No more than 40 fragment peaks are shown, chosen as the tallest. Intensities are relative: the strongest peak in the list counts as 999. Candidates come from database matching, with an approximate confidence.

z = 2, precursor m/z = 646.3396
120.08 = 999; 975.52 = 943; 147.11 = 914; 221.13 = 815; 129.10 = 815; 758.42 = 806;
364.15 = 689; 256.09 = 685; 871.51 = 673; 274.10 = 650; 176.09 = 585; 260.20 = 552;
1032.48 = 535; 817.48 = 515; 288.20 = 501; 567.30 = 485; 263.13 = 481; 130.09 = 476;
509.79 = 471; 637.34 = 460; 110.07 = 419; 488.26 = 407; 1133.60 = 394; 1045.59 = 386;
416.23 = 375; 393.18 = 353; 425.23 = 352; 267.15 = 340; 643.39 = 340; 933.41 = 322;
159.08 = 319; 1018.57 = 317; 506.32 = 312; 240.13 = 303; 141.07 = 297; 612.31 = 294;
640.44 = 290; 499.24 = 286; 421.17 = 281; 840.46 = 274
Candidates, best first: {"GTDFIDHFVIK": "very strong"}
Modifications: none | Intensity explained: 59% | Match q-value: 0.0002 | Protein: Uncharacterized protein (HPBE_LOCUS6842, A0A183FIT3) | Position in protein: 110-120 | Protein's organism: Heligmosomoides polygyrus | Order taken from the database: G1-T2, H7-F8
Ions assigned: 110.07 (Imm-H), 120.08 (Imm-F), 129.10 (y1-H2O), 130.09 (y1-NH3), 141.07 (b2-H2O), 147.11 (y1), 159.08 (b2), 256.09 (b3-H2O), 260.20 (y2), 274.10 (b3), 393.18 (a4), 421.17 (b4), 509.79 (y8^2), 567.30 (y9^2), 637.34 (prec-H2O^2), 643.39 (y5), 758.42 (y6), 871.51 (y7), 933.41 (b8), 1018.57 (y8), 1032.48 (b9), 1133.60 (y9)

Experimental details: The sample analysed here came from Heligmosomoides polygyrus bakeri. Recorded for this sample: material: excretory-secretory products; time: L4 stage (6 days post infection). Protein cleavage by trypsin. What were the spectra measured on? LTQ Orbitrap Elite.